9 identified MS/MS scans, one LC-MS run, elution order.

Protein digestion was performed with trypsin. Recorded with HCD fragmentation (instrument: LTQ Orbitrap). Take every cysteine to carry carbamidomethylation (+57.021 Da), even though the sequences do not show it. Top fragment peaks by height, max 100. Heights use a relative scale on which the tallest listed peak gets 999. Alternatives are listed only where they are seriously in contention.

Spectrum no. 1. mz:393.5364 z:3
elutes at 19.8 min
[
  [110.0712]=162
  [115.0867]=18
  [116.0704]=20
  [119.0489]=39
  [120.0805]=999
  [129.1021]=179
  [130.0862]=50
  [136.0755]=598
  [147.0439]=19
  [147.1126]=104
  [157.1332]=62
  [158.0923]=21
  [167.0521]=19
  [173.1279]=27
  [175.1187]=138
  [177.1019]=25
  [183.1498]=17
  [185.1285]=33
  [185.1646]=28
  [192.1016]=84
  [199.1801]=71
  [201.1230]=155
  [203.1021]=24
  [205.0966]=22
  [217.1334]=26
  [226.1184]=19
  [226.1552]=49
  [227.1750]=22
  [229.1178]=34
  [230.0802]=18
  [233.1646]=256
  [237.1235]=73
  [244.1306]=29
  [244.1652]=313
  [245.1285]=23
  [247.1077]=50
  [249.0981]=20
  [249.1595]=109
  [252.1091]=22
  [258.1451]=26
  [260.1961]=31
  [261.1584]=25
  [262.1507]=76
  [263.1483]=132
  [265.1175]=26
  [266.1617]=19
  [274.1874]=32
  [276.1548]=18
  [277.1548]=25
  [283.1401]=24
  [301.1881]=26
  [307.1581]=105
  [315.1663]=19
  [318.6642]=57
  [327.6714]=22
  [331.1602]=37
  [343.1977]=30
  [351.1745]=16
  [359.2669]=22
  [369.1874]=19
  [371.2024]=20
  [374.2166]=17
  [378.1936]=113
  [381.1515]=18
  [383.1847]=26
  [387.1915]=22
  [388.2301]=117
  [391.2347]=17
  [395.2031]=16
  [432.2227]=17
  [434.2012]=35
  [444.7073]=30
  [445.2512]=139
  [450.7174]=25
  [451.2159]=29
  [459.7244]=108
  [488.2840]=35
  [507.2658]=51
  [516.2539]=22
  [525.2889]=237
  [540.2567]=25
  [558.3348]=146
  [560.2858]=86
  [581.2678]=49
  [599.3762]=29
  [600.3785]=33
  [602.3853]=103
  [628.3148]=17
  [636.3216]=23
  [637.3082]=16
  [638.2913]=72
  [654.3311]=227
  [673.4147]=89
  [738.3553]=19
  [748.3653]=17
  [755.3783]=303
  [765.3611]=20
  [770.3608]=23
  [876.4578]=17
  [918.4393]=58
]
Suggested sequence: FLYTEHNVR
Probability correct: 99%
Marked peaks: y1 = 175.1187 | y2 = 274.1874 | y3 = 388.2301 | y4 = 525.2889 | y4++ = 263.1483 | y5 = 654.3311 | y5++ = 327.6714 | y6 = 755.3783 | y6++ = 378.1936 | y7 = 918.4393 | y7++ = 459.7244 | b2 = 261.1584 | y1-NH3 = 158.0923 | y3-NH3 = 371.2024 | y5-H2O = 636.3216 | y5-NH3 = 637.3082 | y5-H2O++ = 318.6642 | y6-NH3 = 738.3553 | y6-H2O++ = 369.1874 | y7-H2O++ = 450.7174 | y7-NH3++ = 451.2159 | a2 = 233.1646 | int YT-CO = 237.1235 | int YT-H2O = 247.1077 | int LY-CO = 249.1595 | int HN = 252.1091 | int YT = 265.1175 | int LY = 277.1548 | int HNV = 351.1745 | int EHN = 381.1515 | imm H = 110.0712 | imm F = 120.0805 | imm Y = 136.0755

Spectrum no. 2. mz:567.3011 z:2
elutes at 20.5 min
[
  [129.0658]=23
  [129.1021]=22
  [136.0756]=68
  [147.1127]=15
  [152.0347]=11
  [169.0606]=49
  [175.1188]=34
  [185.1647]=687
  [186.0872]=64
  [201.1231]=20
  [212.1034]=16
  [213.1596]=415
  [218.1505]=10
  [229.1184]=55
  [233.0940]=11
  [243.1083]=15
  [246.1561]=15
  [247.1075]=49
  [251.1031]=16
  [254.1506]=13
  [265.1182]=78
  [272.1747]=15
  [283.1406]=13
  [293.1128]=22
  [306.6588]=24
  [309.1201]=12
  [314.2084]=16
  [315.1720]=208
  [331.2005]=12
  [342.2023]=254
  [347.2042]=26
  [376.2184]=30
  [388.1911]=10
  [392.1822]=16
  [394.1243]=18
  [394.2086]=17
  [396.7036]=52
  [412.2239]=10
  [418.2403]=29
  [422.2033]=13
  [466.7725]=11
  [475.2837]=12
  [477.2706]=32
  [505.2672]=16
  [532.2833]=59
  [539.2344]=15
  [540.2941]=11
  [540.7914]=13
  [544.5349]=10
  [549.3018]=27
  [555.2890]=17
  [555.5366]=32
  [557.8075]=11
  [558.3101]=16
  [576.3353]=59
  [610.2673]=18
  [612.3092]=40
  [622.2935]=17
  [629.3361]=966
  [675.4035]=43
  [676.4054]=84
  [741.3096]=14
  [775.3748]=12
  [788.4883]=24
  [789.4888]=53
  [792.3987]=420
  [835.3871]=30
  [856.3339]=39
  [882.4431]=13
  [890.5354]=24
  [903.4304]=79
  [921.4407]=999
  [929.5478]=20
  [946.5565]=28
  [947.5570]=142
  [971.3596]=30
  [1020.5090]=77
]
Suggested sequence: LVEYPNATAR
Probability correct: 99%
Marked peaks: y1 = 175.1188 | y2 = 246.1561 | y3 = 347.2042 | y4 = 418.2403 | y5 = 532.2833 | y6 = 629.3361 | y6++ = 315.1720 | y7 = 792.3987 | y7++ = 396.7036 | y8 = 921.4407 | y9 = 1020.5090 | b2 = 213.1596 | b3 = 342.2023 | b4 = 505.2672 | y6-NH3 = 612.3092 | y6-NH3++ = 306.6588 | y7-NH3 = 775.3748 | y7-NH3++ = 388.1911 | y8-H2O = 903.4304 | a2 = 185.1647 | a3 = 314.2084 | a4 = 477.2706 | int NA = 186.0872 | int VE-CO = 201.1231 | int PN = 212.1034 | int VE = 229.1184 | int EY-CO = 265.1182 | int PNA = 283.1406 | int EY = 293.1128 | int VEY = 392.1822 | imm Y = 136.0756

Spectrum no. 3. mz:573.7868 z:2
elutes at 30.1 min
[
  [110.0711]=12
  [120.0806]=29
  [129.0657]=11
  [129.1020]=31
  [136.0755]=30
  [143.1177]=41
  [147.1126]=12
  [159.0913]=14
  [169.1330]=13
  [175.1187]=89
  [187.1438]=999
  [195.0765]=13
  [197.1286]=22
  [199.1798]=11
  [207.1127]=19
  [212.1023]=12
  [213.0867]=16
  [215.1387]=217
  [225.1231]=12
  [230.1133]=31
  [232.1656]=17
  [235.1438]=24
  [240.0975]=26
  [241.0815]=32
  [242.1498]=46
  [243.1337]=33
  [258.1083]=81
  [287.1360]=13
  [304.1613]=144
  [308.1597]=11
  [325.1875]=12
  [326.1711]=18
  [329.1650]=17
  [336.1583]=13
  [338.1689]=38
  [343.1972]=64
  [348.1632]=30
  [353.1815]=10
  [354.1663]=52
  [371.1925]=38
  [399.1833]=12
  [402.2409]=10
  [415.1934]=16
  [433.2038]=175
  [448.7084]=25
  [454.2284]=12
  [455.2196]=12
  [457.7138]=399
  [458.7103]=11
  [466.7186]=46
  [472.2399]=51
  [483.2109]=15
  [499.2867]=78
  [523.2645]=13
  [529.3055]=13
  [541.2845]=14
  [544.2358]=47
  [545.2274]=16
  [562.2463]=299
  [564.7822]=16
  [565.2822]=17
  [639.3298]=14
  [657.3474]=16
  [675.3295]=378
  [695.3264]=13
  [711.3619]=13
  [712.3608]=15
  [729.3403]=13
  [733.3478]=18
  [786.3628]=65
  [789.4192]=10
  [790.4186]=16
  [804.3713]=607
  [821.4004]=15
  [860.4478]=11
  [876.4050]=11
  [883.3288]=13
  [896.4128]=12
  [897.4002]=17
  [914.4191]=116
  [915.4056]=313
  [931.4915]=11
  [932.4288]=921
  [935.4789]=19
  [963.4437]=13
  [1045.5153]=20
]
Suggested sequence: TLQELEEER
Probability correct: 99%
Marked peaks: y1 = 175.1187 | y2 = 304.1613 | y3 = 433.2038 | y4 = 562.2463 | y5 = 675.3295 | y5++ = 338.1689 | y6 = 804.3713 | y7 = 932.4288 | y7++ = 466.7186 | y8 = 1045.5153 | y8++ = 523.2645 | b2 = 215.1387 | b3 = 343.1972 | b4 = 472.2399 | y2-NH3 = 287.1360 | y3-H2O = 415.1934 | y4-H2O = 544.2358 | y5-H2O++ = 329.1650 | y6-H2O = 786.3628 | y7-H2O = 914.4191 | y7-NH3 = 915.4056 | y7-H2O++ = 457.7138 | b2-H2O = 197.1286 | b3-H2O = 325.1875 | b3-NH3 = 326.1711 | b4-H2O = 454.2284 | a2 = 187.1438 | precursor-H2O++ = 564.7822 | int EL-H2O = 225.1231 | int QE-CO = 230.1133 | int QE-H2O = 240.0975 | int LQ = 242.1498 | int EL = 243.1337 | int QE = 258.1083 | int LQE-H2O = 353.1815 | int LQE = 371.1925 | precursor-H2O++ M+1 = 565.2822

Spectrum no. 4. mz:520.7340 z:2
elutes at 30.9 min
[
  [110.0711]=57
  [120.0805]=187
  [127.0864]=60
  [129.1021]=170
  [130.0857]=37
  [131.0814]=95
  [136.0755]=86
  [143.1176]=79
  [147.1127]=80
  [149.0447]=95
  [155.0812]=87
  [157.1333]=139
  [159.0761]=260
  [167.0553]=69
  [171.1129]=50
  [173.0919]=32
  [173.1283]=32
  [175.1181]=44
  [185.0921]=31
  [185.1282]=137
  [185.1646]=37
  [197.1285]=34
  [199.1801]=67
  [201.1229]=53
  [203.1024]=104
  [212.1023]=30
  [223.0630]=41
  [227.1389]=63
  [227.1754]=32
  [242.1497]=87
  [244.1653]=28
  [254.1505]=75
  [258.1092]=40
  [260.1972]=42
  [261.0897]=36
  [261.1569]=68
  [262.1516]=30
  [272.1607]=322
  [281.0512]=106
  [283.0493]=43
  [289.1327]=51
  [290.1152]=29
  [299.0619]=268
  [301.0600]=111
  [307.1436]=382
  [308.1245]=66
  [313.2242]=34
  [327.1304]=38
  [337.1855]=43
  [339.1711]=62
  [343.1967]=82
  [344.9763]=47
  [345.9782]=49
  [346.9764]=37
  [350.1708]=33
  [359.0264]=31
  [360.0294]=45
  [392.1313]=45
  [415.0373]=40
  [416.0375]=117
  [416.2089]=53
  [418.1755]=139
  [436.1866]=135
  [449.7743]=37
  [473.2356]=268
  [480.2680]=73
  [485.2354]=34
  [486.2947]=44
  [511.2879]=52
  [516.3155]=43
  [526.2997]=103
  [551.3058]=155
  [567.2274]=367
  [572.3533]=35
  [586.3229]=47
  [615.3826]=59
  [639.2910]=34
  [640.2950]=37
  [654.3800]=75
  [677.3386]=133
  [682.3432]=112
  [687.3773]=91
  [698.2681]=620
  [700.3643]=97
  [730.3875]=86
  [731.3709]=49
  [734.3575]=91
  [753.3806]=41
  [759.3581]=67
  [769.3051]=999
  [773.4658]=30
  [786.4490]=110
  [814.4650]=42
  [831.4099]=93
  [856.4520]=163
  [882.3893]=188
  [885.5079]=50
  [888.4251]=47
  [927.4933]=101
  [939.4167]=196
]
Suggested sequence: TGLAMMECK
Probability correct: 99%
Marked peaks: y1 = 147.1127 | y2 = 307.1436 | y3 = 436.1866 | y4 = 567.2274 | y5 = 698.2681 | y6 = 769.3051 | y7 = 882.3893 | y8 = 939.4167 | b2 = 159.0761 | b3 = 272.1607 | b4 = 343.1967 | y1-H2O = 129.1021 | y1-NH3 = 130.0857 | y2-H2O = 289.1327 | y2-NH3 = 290.1152 | y3-H2O = 418.1755 | b3-H2O = 254.1505 | a2 = 131.0814 | a3 = 244.1653 | int GL-CO = 143.1176 | int LA-CO = 157.1333 | int GL = 171.1129 | int LA = 185.1282 | int GLA = 242.1497 | int ME = 261.0897 | int MME = 392.1313

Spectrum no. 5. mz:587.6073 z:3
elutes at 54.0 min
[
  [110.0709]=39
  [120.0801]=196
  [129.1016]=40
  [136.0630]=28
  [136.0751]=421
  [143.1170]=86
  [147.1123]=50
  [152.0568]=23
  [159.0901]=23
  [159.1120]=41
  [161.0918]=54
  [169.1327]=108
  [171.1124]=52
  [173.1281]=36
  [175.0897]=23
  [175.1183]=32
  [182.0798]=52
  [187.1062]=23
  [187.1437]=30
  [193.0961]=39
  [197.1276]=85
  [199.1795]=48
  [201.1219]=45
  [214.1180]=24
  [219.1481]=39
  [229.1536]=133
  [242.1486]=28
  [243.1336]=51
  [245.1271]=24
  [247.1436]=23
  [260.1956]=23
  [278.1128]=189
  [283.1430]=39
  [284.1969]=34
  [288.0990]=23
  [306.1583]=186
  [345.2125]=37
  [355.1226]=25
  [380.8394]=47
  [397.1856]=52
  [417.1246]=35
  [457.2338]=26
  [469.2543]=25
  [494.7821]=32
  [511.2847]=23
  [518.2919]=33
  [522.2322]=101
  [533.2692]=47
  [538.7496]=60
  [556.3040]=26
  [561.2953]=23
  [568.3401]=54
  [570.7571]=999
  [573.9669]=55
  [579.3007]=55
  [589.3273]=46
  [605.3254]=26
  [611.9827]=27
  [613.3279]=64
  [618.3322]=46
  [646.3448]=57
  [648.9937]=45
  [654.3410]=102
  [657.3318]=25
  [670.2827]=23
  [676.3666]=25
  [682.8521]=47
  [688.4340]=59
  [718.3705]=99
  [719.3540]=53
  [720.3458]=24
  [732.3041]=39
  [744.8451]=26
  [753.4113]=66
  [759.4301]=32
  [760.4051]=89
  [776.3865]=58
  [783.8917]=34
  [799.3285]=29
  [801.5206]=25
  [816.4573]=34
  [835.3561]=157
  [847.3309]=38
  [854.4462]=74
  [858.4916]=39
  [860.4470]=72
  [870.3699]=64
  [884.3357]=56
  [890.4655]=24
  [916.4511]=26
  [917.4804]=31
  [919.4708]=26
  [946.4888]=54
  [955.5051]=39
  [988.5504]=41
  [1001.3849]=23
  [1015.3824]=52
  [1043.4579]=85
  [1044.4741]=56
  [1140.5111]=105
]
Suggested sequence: GGYFPVPPVDSSHDMR
Probability correct: 99%
Marked peaks: y1 = 175.1183 | y2 = 306.1583 | y6 = 732.3041 | y7 = 847.3309 | y9 = 1043.4579 | y10 = 1140.5111 | y10++ = 570.7571 | b3 = 278.1128 | b5 = 522.2322 | int PVPPVD = 605.3254 | imm H = 110.0709 | imm F = 120.0801 | imm Y = 136.0751

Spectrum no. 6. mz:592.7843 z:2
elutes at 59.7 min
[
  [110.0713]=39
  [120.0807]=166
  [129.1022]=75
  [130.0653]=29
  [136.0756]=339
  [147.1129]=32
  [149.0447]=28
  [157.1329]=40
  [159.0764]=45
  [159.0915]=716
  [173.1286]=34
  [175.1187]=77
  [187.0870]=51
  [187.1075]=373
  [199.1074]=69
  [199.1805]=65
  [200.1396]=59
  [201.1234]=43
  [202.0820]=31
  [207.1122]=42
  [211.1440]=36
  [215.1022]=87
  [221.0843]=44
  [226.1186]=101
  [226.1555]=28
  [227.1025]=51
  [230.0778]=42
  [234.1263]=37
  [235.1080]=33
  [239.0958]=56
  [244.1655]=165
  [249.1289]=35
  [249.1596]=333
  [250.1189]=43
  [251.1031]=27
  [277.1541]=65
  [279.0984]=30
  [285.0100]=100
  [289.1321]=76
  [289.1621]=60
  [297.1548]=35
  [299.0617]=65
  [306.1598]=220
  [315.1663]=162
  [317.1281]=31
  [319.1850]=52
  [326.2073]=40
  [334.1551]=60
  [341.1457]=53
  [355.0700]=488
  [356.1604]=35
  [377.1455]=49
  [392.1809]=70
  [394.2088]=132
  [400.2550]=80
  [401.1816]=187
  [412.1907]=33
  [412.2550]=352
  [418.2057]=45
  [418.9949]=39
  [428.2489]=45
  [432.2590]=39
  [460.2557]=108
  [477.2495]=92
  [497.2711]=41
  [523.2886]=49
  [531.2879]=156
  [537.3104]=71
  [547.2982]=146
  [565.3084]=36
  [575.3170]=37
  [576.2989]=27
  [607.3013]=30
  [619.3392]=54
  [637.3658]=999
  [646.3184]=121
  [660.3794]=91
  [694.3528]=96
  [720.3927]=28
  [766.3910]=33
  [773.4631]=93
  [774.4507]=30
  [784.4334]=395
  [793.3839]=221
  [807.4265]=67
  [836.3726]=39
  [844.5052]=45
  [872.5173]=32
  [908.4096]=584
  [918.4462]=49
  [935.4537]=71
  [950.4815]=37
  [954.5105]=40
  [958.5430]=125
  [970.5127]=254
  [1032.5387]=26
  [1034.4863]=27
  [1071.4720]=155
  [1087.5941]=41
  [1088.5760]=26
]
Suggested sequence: LYDFDLENR
Probability correct: 99%
Marked peaks: y1 = 175.1187 | y2 = 289.1621 | y3 = 418.2057 | y4 = 531.2879 | y5 = 646.3184 | y6 = 793.3839 | y7 = 908.4096 | y8 = 1071.4720 | b2 = 277.1541 | b3 = 392.1809 | y3-NH3 = 401.1816 | a2 = 249.1596 | imm F = 120.0807 | imm Y = 136.0756

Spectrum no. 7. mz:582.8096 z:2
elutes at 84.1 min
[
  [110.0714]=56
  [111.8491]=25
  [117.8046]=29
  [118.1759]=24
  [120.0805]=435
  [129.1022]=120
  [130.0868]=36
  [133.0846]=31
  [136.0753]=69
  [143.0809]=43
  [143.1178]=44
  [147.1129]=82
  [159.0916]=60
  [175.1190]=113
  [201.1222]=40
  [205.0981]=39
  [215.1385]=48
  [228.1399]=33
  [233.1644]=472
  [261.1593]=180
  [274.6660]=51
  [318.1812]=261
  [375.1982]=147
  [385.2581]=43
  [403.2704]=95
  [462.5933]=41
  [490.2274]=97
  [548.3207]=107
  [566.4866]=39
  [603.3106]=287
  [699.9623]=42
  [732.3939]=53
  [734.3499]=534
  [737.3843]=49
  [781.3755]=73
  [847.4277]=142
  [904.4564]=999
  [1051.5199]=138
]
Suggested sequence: LFGLMIDAER
Probability correct: 99%
Marked peaks: y1 = 175.1190 | y3 = 375.1982 | y4 = 490.2274 | y5 = 603.3106 | y6 = 734.3499 | y7 = 847.4277 | y8 = 904.4564 | y9 = 1051.5199 | b2 = 261.1593 | b3 = 318.1812 | a2 = 233.1644 | int FG = 205.0981 | imm F = 120.0805

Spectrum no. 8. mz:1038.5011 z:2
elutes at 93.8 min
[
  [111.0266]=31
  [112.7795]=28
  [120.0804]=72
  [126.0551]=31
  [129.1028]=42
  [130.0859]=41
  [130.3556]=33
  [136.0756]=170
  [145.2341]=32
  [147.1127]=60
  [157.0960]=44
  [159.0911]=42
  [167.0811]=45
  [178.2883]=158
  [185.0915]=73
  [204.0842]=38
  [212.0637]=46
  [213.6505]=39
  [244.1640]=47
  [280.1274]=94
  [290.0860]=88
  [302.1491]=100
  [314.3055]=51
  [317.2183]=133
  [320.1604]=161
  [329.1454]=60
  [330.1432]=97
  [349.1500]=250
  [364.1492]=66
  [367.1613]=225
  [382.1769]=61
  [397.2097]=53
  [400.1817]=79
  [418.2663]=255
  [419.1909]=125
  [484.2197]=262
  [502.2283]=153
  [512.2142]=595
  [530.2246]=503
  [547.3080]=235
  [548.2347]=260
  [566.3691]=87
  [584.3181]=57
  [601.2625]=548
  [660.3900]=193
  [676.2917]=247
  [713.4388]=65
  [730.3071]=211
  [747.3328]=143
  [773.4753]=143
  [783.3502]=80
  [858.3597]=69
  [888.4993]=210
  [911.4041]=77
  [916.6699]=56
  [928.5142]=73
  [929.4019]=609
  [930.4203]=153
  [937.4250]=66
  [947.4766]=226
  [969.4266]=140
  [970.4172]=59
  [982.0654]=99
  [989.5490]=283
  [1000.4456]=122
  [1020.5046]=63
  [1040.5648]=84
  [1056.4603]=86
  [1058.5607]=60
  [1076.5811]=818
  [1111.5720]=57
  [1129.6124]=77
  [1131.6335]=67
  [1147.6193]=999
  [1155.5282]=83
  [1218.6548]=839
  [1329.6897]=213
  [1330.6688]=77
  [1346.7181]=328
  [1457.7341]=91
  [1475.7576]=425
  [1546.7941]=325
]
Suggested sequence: [-17.0265]-QAPSYAEQAASTDLLETGIK
Probability correct: 90%
Marked peaks: y1 = 147.1127 | y3 = 317.2183 | y4 = 418.2663 | y5 = 547.3080 | y6 = 660.3900 | y7 = 773.4753 | y8 = 888.4993 | y9 = 989.5490 | y10 = 1076.5811 | y11 = 1147.6193 | y12 = 1218.6548 | y13 = 1346.7181 | y14 = 1475.7576 | y15 = 1546.7941 | y18++ = 947.4766 | b3 = 280.1274 | b4 = 367.1613 | b5 = 530.2246 | b6 = 601.2625 | b7 = 730.3071 | b8 = 858.3597 | b9 = 929.4019 | b10 = 1000.4456 | y1-H2O = 129.1028 | y1-NH3 = 130.0859 | y11-H2O = 1129.6124 | y13-NH3 = 1329.6897 | y14-H2O = 1457.7341 | b4-H2O = 349.1500 | b5-H2O = 512.2142 | a5 = 502.2283 | int PS-CO = 157.0960 | int PS-H2O = 167.0811 | int PS = 185.0915 | int AEQ = 329.1454 | int YAE = 364.1492 | int AEQA = 400.1817 | int APSY = 419.1909 | int PSYAE = 548.2347 | int PSYAEQ = 676.2917 | imm Y = 136.0756

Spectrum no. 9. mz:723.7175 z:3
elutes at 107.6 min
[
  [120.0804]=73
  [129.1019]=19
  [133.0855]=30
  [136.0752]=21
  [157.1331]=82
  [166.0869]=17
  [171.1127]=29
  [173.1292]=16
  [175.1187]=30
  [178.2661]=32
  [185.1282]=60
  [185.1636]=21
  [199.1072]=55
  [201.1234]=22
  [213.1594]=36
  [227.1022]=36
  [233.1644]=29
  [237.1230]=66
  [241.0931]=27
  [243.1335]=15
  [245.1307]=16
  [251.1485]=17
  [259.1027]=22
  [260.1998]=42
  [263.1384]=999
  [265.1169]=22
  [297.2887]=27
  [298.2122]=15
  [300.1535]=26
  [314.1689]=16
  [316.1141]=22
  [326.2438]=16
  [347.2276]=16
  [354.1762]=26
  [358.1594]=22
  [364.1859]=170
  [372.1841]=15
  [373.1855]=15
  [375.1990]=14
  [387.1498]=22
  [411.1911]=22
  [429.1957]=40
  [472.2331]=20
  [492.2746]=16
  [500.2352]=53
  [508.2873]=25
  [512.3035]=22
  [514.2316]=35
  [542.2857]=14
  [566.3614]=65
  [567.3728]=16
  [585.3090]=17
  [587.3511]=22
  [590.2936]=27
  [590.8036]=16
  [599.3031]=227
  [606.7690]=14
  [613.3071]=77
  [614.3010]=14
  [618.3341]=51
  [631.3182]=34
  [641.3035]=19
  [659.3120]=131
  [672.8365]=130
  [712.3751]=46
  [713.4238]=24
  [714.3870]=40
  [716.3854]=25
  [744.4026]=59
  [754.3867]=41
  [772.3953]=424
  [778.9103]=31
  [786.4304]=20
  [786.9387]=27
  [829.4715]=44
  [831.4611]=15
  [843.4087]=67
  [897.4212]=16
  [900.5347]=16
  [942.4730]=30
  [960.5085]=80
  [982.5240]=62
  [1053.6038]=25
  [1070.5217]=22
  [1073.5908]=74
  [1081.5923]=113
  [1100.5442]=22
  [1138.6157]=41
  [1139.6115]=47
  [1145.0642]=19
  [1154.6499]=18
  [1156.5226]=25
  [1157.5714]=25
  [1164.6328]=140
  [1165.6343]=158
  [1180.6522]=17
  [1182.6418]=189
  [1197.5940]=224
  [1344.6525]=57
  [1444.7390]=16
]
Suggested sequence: ALEDAILVFPGTVMVVSHDR
Probability correct: 99%
Marked peaks: y1 = 175.1187 | y4 = 514.2316 | y6 = 712.3751 | y7 = 843.4087 | y8 = 942.4730 | y10 = 1100.5442 | y11 = 1197.5940 | y11++ = 599.3031 | y12 = 1344.6525 | y12++ = 672.8365 | y14++ = 778.9103 | b2 = 185.1282 | b3 = 314.1689 | b4 = 429.1957 | b5 = 500.2352 | b6 = 613.3071 | y11-H2O++ = 590.2936 | b4-H2O = 411.1911 | a2 = 157.1331 | int AIL = 298.2122 | int DAI = 300.1535 | int EDA = 316.1141 | int ILV = 326.2438 | int LED = 358.1594 | imm F = 120.0804